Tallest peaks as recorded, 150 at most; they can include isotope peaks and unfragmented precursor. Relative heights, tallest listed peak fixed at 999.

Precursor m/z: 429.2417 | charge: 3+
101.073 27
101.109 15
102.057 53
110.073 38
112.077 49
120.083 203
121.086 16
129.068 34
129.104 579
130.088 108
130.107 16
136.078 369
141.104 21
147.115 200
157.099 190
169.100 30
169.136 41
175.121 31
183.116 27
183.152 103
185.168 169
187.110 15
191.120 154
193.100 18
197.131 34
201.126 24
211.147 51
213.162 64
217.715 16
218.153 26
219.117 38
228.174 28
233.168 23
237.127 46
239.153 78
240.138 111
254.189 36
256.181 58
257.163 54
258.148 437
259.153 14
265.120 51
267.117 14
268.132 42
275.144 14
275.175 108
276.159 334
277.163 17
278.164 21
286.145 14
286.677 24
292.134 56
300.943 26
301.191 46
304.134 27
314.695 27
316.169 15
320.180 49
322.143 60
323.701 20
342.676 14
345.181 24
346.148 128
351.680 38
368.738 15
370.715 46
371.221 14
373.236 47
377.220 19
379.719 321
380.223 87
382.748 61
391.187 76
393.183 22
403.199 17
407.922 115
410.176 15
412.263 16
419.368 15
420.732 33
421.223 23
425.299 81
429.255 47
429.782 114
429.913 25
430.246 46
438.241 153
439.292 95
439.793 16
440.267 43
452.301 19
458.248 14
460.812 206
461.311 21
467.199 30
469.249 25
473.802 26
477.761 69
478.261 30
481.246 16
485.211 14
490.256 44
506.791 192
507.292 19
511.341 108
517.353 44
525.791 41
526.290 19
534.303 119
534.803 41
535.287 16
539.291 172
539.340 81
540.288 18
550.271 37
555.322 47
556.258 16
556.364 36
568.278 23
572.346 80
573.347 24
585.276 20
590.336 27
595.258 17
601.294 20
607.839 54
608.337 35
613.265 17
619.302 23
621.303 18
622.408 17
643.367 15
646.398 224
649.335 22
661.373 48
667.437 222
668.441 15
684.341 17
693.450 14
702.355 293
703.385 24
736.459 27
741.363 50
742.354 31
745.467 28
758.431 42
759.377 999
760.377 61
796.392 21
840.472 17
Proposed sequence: AFINHDKELAK (probable)
Modified residues: none; Calculated mass: 1284.6826 Da; Precursor error: +16.0 ppm; Bonds covered: 6 of 10; Organism: Carnobacterium divergens; Order not shown by the fragments: H5-L9
Interpreted peaks:
147.115	y1
218.153	y2
840.472	y7
477.761	y8²⁺
534.303	y9²⁺
607.839	y10²⁺
219.117	b2
129.104	y1-H2O
130.088	y1-NH3
201.126	y2-NH3
469.249	y8-NH3²⁺
525.791	y9-NH3²⁺
191.120	a2
101.109	imm. K
102.057	imm. E
110.073	imm. H
120.083	imm. F
121.086	imm. F M+1
130.107	y1-H2O M+1
478.261	y8²⁺ M+1
526.290	y9-NH3²⁺ M+1
534.803	y9²⁺ M+1
608.337	y10²⁺ M+1

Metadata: Experimental condition: material: bacterial cells; medium: meat simulation medium; time: exponential growth phase. Protein digestion was performed with trypsin. Run on Q Exactive HF-X, fragmented with HCD.